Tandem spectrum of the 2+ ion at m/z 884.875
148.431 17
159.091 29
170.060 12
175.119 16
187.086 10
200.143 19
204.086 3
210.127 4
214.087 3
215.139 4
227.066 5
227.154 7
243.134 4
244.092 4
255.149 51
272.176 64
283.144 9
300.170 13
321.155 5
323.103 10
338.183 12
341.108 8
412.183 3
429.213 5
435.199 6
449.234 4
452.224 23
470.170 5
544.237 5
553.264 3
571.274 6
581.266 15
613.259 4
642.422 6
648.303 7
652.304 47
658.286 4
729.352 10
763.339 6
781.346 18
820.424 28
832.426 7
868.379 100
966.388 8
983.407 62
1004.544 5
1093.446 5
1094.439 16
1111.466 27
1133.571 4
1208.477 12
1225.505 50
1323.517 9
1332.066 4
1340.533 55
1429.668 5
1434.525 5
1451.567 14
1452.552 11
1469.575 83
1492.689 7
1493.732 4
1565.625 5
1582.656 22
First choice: WLEDNQDSEAENYR (very high, 99%)
Mods: none
Molecular formula: C74H105N21O30
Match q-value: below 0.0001
Protein match: Uncharacterized protein (g.33059, A0A1B6FP92)
Residues: 607-620
Assignments: imm W at 159.091 | y1 at 175.119 | int LE-CO at 215.139 | int LE at 243.134 | int QD at 244.092 | a2 at 272.176 | b2 at 300.170 | y2-NH3 at 321.155 | y2 at 338.183 | b3 at 429.213 | y3-NH3 at 435.199 | y3 at 452.224 | b4 at 544.237 | y4 at 581.266 | y10 2+ at 613.259 | y5 at 652.304 | b5 at 658.286 | y6-H2O at 763.339 | y6 at 781.346 | y7 at 868.379 | y8 at 983.407 | y9-H2O at 1093.446 | y9-NH3 at 1094.439 | y9 at 1111.466 | y10-NH3 at 1208.477 | y10 at 1225.505 | y11-NH3 at 1323.517 | y11 at 1340.533 | y12-H2O at 1451.567 | y12-NH3 at 1452.552 | y12 at 1469.575 | y13-NH3 at 1565.625 | y13 at 1582.656

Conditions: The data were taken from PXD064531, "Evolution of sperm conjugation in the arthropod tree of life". Sample conditions: organism: Cuerna striata; material: spermatostyles (pooled from several males); extract: SDS-PAGE gel slice, in-gel tryptic digest; fraction: gel slice 2. The proteins underwent trypsin digestion. Mass spectrometer: Orbitrap Fusion Lumos.